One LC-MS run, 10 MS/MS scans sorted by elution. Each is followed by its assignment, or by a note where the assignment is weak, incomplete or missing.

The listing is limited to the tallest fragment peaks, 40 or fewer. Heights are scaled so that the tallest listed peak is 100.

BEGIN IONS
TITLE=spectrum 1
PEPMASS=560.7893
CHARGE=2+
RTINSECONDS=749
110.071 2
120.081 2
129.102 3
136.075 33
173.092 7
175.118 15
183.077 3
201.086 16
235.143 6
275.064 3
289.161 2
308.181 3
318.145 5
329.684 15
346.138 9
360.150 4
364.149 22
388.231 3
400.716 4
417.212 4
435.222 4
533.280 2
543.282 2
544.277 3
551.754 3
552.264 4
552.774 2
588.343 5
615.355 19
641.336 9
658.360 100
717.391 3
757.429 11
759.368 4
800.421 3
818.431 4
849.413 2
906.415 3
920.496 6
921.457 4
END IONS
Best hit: EAYVPSK[Carbamyl]QR
Est. probability: 0.90
Modifications: carbamylation on K7; Formula: C48H77N15O16; Error: -2.9 ppm; Intensity explained: 70%; Cleavages seen: 4 of 8; From protein: Coronin-1B (CORO1B, Q9BR76); Protein's organism: Homo sapiens
Fragment annotation: 136.08 -> imm Y; 173.09 -> a2; 175.12 -> y1; 183.08 -> b2-H2O; 201.09 -> b2; 329.68 -> y5(2+); 346.14 -> b3-H2O; 364.15 -> b3; 544.28 -> y4-NH3; 641.34 -> y5-NH3; 658.36 -> y5; 757.43 -> y6; 920.50 -> y7

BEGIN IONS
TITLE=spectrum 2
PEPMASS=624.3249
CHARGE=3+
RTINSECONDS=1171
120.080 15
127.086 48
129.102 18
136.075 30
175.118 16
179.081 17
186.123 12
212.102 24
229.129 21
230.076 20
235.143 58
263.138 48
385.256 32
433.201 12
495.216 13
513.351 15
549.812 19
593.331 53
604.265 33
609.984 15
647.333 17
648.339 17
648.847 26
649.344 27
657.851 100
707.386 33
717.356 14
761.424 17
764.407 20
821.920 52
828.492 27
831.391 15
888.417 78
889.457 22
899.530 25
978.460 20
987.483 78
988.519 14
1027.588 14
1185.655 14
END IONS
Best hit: GK[Carbamyl]DNVESAQASEVKPLR
Est. probability: 0.90
Modifications: carbamylation on K2; Formula: C77H131N25O29; Error: -0.8 ppm; Intensity explained: 47%; Cleavages seen: 12 of 16; From protein: Cadherin-17 (CDH17, Q12864); Protein's organism: Homo sapiens
Fragment annotation: 175.12 -> y1; 212.10 -> b2-NH3; 229.13 -> b2; 230.08 -> internal-DN; 385.26 -> y3; 513.35 -> y4; 549.81 -> y10(2+); 593.33 -> y11(2+); 648.85 -> y12-H2O(2+); 649.34 -> y12-NH3(2+); 657.85 -> y12(2+); 707.39 -> y13(2+); 764.41 -> y14(2+); 821.92 -> y15(2+); 828.49 -> y7; 899.53 -> y8; 1027.59 -> y9; 1185.66 -> y11

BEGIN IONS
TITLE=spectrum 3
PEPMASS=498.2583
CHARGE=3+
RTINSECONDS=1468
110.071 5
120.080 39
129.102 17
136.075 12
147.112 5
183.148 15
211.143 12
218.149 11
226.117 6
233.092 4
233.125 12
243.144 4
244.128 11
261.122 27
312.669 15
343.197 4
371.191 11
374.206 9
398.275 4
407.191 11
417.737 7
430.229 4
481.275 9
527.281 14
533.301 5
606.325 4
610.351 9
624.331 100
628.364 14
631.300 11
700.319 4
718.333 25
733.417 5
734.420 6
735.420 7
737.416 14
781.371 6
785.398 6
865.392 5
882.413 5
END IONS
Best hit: KGVLETFSGT[Dehydrated]ETNK
Est. probability: 0.15
Runners-up: KGVLETFSGTET[Dehydrated]NK (prob. 0.15); KGVLETFSGTE[Dehydrated]TNK (prob. 0.05)
Fragment annotation (top candidate): 120.08 -> imm F; 129.10 -> y1-H2O; 147.11 -> y1; 243.14 -> y2-H2O; 244.13 -> y2-NH3; 398.28 -> b4; 610.35 -> b6-H2O; 628.36 -> b6; 631.30 -> y6; 700.32 -> y7-H2O; 718.33 -> y7

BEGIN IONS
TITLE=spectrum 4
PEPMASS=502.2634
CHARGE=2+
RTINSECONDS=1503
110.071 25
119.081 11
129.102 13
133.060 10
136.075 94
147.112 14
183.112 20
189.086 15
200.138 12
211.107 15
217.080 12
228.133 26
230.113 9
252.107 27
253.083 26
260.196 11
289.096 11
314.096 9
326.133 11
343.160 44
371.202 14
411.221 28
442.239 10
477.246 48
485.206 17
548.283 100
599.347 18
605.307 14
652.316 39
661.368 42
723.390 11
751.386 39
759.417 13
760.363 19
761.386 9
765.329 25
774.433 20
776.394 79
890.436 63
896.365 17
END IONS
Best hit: LNDLAGC[Carbamidomethyl]IK
Est. probability: 0.99
Modifications: carbamidomethylation on C7; Formula: C42H74N12O14S; Error: -4.5 ppm; Intensity explained: 47%; Cleavages seen: 7 of 8; From protein: Aldehyde dehydrogenase 1A1 (ALDH1A1, P00352); Protein's organism: Homo sapiens
Fragment annotation: 129.10 -> y1-H2O; 147.11 -> y1; 200.14 -> a2; 211.11 -> b2-NH3; 228.13 -> b2; 260.20 -> y2; 289.10 -> internal-AGC[Carbamidomethyl]; 326.13 -> b3-NH3; 343.16 -> b3; 477.25 -> y4; 548.28 -> y5; 661.37 -> y6; 776.39 -> y7; 890.44 -> y8

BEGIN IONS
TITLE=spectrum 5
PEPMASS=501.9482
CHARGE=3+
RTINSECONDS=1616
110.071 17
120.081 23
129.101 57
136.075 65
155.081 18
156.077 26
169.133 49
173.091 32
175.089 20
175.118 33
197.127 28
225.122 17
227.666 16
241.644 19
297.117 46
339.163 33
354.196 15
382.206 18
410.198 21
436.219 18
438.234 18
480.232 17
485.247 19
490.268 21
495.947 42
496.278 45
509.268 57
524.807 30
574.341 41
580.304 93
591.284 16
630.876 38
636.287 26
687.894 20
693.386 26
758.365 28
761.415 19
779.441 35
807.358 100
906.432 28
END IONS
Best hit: ENLVR[Dimethyl]PGIDHLGR
Est. probability: 0.80
Fragment annotation: 110.07 -> imm H; 175.12 -> y1; 241.64 -> y4(2+); 339.16 -> b3-H2O; 438.23 -> b4-H2O; 495.95 -> precursor-H2O(3+); 496.28 -> precursor-NH3(3+); 524.81 -> y9(2+); 574.34 -> y10(2+); 580.30 -> b10(2+); 630.88 -> y11(2+); 687.89 -> y12(2+)

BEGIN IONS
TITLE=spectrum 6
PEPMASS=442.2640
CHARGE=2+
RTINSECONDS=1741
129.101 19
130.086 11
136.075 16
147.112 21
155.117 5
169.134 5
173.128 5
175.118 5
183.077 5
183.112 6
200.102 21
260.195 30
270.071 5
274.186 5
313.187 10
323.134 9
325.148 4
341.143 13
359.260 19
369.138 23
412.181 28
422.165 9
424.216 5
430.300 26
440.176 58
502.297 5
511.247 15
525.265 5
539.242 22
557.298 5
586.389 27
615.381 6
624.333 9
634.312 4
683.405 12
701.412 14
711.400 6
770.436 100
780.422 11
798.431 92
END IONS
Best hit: LS[Dehydrated]DGVAVLK
Est. probability: 0.85
Modifications: dehydration on S2; Formula: C40H70N10O12; Error: -4.5 ppm; Intensity explained: 45%; Cleavages seen: 7 of 8; From protein: 60 kDa heat shock protein, mitochondrial (HSPD1, P10809); Protein's organism: Homo sapiens
Fragment annotation: 129.10 -> y1-H2O; 130.09 -> y1-NH3; 147.11 -> y1; 155.12 -> a2; 183.11 -> b2; 260.20 -> y2; 341.14 -> internal-S[Dehydrated]DGV; 359.26 -> y3; 430.30 -> y4; 525.27 -> b6; 586.39 -> y6; 624.33 -> b7; 683.41 -> y7-H2O; 701.41 -> y7; 770.44 -> y8

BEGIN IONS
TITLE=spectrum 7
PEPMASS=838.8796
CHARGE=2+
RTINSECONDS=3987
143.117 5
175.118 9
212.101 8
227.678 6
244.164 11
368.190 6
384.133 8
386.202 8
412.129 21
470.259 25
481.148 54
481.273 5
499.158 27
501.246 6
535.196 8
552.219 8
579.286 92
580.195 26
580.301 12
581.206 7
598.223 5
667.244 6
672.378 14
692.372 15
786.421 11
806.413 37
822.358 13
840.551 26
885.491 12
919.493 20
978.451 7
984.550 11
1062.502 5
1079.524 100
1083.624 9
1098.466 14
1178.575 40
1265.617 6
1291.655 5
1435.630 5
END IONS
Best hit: C[Carbamidomethyl]GPN[Ammonia-loss]SVC[Carbamidomethyl]INLPGSYR
Est. probability: 0.70
Fragment annotation: 175.12 -> y1; 384.13 -> a4; 412.13 -> b4; 481.15 -> b5-H2O; 499.16 -> b5; 501.25 -> internal-C[Carbamidomethyl]INL; 579.29 -> y5; 598.22 -> b6; 692.37 -> y6; 806.41 -> y7; 919.49 -> y8; 1062.50 -> y9-NH3; 1079.52 -> y9; 1098.47 -> b10; 1265.62 -> y11

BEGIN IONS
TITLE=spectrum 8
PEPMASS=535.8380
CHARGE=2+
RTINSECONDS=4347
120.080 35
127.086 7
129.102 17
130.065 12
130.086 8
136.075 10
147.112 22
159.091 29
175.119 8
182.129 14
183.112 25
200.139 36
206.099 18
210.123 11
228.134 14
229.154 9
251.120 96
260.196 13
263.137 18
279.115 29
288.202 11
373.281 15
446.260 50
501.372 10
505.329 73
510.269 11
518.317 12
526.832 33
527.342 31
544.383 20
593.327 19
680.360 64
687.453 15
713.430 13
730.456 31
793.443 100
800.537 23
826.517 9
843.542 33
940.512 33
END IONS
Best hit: QVLWK[Carbamyl]LLK
Est. probability: 0.90
Modifications: carbamylation on K5; Formula: C52H87N13O11; Error: -3.1 ppm; Intensity explained: 31%; Cleavages seen: 6 of 7; From protein: Methylated-DNA--protein-cysteine methyltransferase (MGMT, P16455); Protein's organism: Homo sapiens
Fragment annotation: 129.10 -> y1-H2O; 130.09 -> y1-NH3; 147.11 -> y1; 159.09 -> imm W; 200.14 -> a2; 210.12 -> b2-H2O; 228.13 -> b2; 260.20 -> y2; 373.28 -> y3; 510.27 -> b4-NH3; 526.83 -> precursor-H2O(2+); 544.38 -> y4; 713.43 -> y5-NH3; 730.46 -> y5; 826.52 -> y6-NH3; 843.54 -> y6

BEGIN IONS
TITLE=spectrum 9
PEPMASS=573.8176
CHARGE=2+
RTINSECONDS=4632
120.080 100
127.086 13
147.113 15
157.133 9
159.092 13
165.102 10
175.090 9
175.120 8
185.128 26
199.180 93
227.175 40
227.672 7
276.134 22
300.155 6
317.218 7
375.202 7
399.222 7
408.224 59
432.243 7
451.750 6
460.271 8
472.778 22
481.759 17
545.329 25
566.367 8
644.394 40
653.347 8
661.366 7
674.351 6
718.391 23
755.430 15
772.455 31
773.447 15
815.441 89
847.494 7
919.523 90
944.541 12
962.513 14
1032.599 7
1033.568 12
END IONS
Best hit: LAFPGEMLLR
Est. probability: 0.99
Modifications: none; Formula: C53H87N13O13S; Error: -5.3 ppm; Intensity explained: 55%; Cleavages seen: 6 of 9; From protein: Neutral amino acid transporter A (SLC1A4, P43007); Protein's organism: Homo sapiens
Fragment annotation: 120.08 -> imm F; 157.13 -> a2; 175.12 -> y1; 185.13 -> b2; 199.18 -> internal-LL-CO; 227.18 -> internal-LL; 399.22 -> y7-H2O(2+); 408.22 -> y7(2+); 481.76 -> y8(2+); 661.37 -> y5; 718.39 -> y6; 815.44 -> y7; 962.51 -> y8; 1033.57 -> y9

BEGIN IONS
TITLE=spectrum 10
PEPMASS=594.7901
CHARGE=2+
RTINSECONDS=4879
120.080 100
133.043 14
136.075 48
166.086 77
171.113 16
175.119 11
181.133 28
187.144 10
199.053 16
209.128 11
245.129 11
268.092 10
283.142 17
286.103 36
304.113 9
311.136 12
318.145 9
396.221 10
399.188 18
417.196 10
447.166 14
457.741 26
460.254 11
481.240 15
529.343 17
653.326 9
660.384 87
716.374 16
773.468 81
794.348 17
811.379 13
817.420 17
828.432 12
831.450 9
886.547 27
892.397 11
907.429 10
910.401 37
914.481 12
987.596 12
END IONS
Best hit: FYGPAGPYGIF
Est. probability: 0.65
Fragment annotation: 120.08 -> imm F; 136.08 -> imm Y; 166.09 -> y1; 283.14 -> a2; 311.14 -> b2; 318.15 -> internal-YGP; 653.33 -> y6; 892.40 -> b9-H2O; 910.40 -> b9

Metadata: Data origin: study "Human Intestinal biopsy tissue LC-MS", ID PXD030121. Source species: Homo sapiens. Sample details: material: colon biopsy tissue; clinical group: severe ulcerative colitis; treatment: none (no infliximab history). Proteins were digested with trypsin. Instrument: Orbitrap Exploris 480 (fragmentation by HCD).